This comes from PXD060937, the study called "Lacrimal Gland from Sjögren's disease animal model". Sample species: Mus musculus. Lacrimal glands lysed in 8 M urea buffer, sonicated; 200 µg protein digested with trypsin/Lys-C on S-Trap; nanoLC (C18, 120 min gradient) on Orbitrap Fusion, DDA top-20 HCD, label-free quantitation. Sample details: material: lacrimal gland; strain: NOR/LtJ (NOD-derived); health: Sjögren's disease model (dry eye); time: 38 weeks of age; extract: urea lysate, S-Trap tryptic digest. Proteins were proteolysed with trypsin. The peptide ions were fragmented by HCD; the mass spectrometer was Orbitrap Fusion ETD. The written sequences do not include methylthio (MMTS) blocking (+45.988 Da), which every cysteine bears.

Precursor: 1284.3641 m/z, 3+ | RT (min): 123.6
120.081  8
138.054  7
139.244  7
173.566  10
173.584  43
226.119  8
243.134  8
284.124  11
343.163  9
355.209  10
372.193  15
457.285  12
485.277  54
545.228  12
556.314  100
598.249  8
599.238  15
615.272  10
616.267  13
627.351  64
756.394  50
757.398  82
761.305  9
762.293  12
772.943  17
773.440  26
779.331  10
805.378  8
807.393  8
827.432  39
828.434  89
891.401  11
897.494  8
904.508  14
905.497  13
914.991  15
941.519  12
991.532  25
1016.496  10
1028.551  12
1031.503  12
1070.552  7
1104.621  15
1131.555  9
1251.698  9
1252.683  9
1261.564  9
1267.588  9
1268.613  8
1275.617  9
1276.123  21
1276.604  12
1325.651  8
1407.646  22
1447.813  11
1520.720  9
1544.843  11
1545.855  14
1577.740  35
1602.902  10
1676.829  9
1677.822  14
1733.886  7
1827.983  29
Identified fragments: {"imm. F": 120.08, "y_13++": 772.94, "y_13++ isotope": 773.44, "y_7": 904.51, "y_16-H2O++": 905.50, "y_8": 991.53, "b_11": 1028.55, "y_9": 1104.62, "y_10": 1251.70, "y_12": 1447.81, "y_13": 1544.84, "y_13 isotope": 1545.86, "y_16": 1827.98}
Leading candidate: LSEVLAGGGPFPLTTEILEVPEGPPVFLSPWVSFLR
Confidence: 60%